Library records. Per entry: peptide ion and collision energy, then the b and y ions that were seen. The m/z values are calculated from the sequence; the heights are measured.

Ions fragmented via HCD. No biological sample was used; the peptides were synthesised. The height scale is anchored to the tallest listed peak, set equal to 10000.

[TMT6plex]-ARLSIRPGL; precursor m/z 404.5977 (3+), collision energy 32
1. 132.102 (3076) "y_1"
2. 189.123 (256) "y_2"
3. 229.158 (7949) "b_2^2"
4. 285.700 (1025) "b_3^2"
5. 286.176 (7690) "y_3"
6. 301.207 (2307) "b_1"
7. 321.700 (513) "y_6^2"
8. 329.216 (2307) "b_4^2"
9. 385.758 (3845) "b_5^2"
10. 442.277 (5898) "y_4"
11. 456.293 (2307) "y_8^2"
12. 457.308 (256) "b_2"
13. 463.809 (1282) "b_6^2"
14. 512.335 (256) "b_7^2"
15. 555.361 (5898) "y_5"
16. 642.393 (10000) "y_6"
17. 755.477 (3076) "y_7"
18. 770.509 (513) "b_5"

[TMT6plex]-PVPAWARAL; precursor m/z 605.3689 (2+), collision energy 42
1. 132.102 (1100) "y_1"
2. 203.139 (1200) "y_2"
3. 327.223 (1000) "b_1"
4. 359.240 (1000) "y_3"
5. 426.291 (10000) "b_2"
6. 430.277 (1100) "y_4"
7. 504.303 (1801) "b_7^2"
8. 523.344 (400) "b_3"
9. 539.822 (200) "b_8^2"
10. 594.381 (8101) "b_4"
11. 616.357 (700) "y_5"
12. 687.394 (600) "y_6"
13. 780.461 (2100) "b_5"
14. 784.446 (6699) "y_7"
15. 851.498 (1200) "b_6"
16. 883.515 (900) "y_8"

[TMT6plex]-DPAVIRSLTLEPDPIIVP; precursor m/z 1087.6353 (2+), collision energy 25
1. 116.071 (200) "y_1"
2. 215.139 (300) "y_2"
3. 345.197 (1300) "b_1"
4. 538.360 (300) "y_5"
5. 612.355 (100) "b_4"
6. 712.919 (500) "b_11^2"
7. 750.440 (100) "y_7"
8. 818.959 (5298) "b_13^2"
9. 867.485 (200) "b_14^2"
10. 879.482 (100) "y_8"
11. 924.027 (2300) "b_15^2"
12. 980.569 (6802) "b_16^2"
13. 1030.104 (10000) "b_17^2"
14. 1295.788 (200) "b_10"
15. 1424.831 (400) "b_11"
16. 1636.911 (200) "b_13"
17. 1830.073 (100) "y_17"